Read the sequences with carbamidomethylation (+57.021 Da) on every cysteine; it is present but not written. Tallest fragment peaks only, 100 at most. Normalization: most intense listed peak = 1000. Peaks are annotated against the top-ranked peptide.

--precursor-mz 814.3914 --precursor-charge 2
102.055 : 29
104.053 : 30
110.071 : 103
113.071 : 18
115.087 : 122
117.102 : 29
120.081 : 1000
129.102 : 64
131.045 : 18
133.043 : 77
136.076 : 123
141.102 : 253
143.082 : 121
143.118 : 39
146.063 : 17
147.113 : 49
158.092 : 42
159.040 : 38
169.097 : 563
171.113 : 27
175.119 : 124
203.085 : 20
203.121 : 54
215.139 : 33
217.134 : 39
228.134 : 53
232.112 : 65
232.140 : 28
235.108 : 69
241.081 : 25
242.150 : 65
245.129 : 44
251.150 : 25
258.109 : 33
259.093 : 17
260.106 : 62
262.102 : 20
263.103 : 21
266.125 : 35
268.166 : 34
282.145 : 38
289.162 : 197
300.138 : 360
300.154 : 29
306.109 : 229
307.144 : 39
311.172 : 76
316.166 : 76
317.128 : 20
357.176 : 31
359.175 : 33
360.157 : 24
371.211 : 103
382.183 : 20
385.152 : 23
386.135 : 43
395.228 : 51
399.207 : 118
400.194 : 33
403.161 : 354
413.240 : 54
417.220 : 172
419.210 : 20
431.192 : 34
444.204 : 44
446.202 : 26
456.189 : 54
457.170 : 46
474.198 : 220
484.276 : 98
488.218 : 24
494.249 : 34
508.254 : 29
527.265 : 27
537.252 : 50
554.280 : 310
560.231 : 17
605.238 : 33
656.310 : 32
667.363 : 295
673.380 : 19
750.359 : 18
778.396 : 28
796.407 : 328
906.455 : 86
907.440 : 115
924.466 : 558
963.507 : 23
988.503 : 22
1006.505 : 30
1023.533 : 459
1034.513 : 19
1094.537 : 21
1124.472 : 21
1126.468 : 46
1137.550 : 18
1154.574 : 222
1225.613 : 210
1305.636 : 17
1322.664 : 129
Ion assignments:
| m/z | ion |
|---|---|
| 175.119 | y1 +R |
| 232.140 | y2 +G |
| 289.162 | y3 +G |
| 417.220 | y4 +Q |
| 554.280 | y5 +H |
| 667.363 | y6 +L |
| 796.407 | y7 +E |
| 924.466 | y8 +Q |
| 1023.533 | y9 +V |
| 1154.574 | y10 +M |
| 1225.613 | y11 +A |
| 1322.664 | y12 +P |
| 159.040 | b1 +[+43.0058]-D |
| 306.109 | b2 +F |
| 403.161 | b3 +P |
| 474.198 | b4 +A |
| 605.238 | b5 +M |
| 158.092 | y1-NH3 |
| 399.207 | y4-H2O |
| 400.194 | y4-NH3 |
| 537.252 | y5-NH3 |
| 778.396 | y7-H2O |
| 906.455 | y8-H2O |
| 907.440 | y8-NH3 |
| 1006.505 | y9-NH3 |
| 1137.550 | y10-NH3 |
| 1305.636 | y12-NH3 |
| 385.152 | b3-H2O |
| 456.189 | b4-H2O |
| 131.045 | a1 |
| 446.202 | a4 |
| 141.102 | int(PA-CO) |
| 169.097 | int(PA) |
| 203.085 | int(AM) |
| 217.134 | int(FP-CO) |
| 228.134 | int(VQ) |
| 245.129 | int(FP) |
| 251.150 | int(LH) |
| 258.109 | int(QE) |
| 266.125 | int(HQ) |
| 300.138 | int(PAM) |
| 316.166 | int(FPA) |
| 357.176 | int(VQE) |
| 359.175 | int(MVQ) |
| 488.218 | int(MVQE) |
| 508.254 | int(QELH) |
| 527.265 | int(PAMVQ) |
| 656.310 | int(PAMVQE) |
| 102.055 | imm(E) |
| 104.053 | imm(M) |
| 110.071 | imm(H) |
| 120.081 | imm(F) |
Best candidate: [+43.0058]-DFPAMVQELHQGGR (99%)
PTMs: carbamylation on the N-terminus
Chemical formula: C69H106N22O22S
Matched intensity: 78%
Source protein: Lysosomal alpha-glucosidase (GAA, P10253)
Position in protein: 423-436
Residues whose order the peaks leave open: none

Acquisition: The sample is from Homo sapiens. The peptides come from proteins digested with trypsin. Ion dissociation was performed by HCD.